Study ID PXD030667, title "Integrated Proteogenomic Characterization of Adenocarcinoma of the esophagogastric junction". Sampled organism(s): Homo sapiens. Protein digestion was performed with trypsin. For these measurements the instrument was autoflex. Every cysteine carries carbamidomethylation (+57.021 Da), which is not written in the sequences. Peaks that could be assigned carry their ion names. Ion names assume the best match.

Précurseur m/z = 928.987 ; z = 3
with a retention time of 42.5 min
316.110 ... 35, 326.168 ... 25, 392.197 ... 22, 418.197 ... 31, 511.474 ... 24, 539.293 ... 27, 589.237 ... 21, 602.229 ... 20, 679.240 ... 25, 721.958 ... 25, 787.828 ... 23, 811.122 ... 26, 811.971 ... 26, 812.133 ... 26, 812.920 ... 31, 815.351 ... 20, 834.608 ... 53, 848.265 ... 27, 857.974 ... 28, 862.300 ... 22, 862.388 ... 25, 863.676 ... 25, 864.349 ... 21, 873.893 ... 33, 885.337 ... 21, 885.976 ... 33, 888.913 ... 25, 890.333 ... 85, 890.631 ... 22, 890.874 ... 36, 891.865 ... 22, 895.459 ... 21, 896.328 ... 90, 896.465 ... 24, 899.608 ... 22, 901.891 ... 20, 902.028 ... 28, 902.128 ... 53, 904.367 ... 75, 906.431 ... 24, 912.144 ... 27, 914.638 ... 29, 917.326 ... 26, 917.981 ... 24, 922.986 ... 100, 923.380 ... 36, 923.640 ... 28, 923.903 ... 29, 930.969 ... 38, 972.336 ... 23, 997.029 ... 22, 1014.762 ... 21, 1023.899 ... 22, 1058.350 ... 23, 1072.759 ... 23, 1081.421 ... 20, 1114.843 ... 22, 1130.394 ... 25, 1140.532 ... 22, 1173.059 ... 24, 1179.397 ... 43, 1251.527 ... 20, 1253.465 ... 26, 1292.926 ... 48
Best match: none found
Measured neutral mass: 2783.939 Da